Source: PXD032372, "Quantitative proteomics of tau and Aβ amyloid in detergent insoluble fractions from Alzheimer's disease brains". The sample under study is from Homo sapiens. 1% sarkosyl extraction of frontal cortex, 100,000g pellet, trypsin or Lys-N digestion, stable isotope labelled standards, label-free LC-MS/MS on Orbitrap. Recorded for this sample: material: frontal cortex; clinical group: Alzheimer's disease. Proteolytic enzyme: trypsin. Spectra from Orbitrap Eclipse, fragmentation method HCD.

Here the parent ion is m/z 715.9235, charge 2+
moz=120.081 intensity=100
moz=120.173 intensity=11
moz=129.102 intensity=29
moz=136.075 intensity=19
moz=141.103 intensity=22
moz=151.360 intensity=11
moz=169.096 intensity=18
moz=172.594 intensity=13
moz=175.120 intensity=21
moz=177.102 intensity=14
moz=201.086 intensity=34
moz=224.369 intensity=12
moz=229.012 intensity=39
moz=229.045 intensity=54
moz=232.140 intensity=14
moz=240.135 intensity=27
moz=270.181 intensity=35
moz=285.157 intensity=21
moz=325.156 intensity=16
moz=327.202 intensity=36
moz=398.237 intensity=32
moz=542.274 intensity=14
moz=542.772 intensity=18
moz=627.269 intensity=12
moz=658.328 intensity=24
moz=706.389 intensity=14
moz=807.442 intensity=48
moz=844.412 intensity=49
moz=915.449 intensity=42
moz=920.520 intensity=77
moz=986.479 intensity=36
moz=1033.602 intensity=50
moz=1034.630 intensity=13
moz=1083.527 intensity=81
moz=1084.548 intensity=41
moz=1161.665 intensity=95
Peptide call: LK[Formyl]GAILTTMLVSR - 0.85; or something unlisted - 0.15
Chemical formula: C63H115N17O18S
Calculated mass: 1429.8327 Da
Mass error: -0.2 ppm
Explained intensity: 36%
Cleavages seen: 7 of 12
From protein: Calcium/calmodulin-dependent protein kinase type II subunit gamma (CAMK2G, Q13555)
Protein positions: 300-312
Observed mass: 1429.832 Da
Order taken from the database: L1-K2, T8-S12
Peak labels: y_1 at 175.120; b_2 at 270.181; int(K[Formyl]GA) at 285.157; b_3 at 327.202; b_4 at 398.237; y_6 at 706.389; y_7 at 807.442; y_8 at 920.520; y_9 at 1033.602; y_11 at 1161.665